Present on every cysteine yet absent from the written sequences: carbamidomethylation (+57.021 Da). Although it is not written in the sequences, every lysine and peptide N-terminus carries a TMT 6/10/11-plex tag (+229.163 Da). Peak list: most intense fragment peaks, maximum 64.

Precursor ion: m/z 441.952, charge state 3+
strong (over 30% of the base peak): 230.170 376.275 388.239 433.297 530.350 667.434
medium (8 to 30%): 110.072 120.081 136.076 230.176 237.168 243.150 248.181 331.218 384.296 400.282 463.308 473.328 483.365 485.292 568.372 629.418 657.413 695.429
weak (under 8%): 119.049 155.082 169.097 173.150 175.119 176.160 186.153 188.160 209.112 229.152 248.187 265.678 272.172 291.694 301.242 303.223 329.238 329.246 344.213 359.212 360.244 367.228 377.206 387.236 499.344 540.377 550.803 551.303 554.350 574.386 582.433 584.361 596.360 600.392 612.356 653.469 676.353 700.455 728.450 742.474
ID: TGPPLVGPK (99%)
Chemical formula: C56[13C]8H108N12[15N]2O15; Monoisotopic mass: 1322.8328 Da; Explained intensity: 54%; Bond coverage: 7 of 8; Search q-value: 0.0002; Protein match: Ribosomal RNA-processing protein 8 (RRP8, O43159); Protein's organism: Homo sapiens; Residues whose order the peaks leave open: P4-L5
Peak labels:
- 376.275: y1
- 473.328: y2
- 237.168: y2++
- 530.350: y3
- 265.678: y3++
- 629.418: y4
- 331.218: b1
- 388.239: b2
- 485.292: b3
- 695.429: b5
- 303.223: a1
- 360.244: a2
- 667.434: a5
- 155.082: int. GP
- 230.170: whole tag

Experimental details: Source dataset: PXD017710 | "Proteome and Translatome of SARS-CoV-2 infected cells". organism=Homo sapiens. The sample: run type: fraction series; material: cells; fraction: 6. Digestion: trypsin. Acquired on Q Exactive HF with HCD.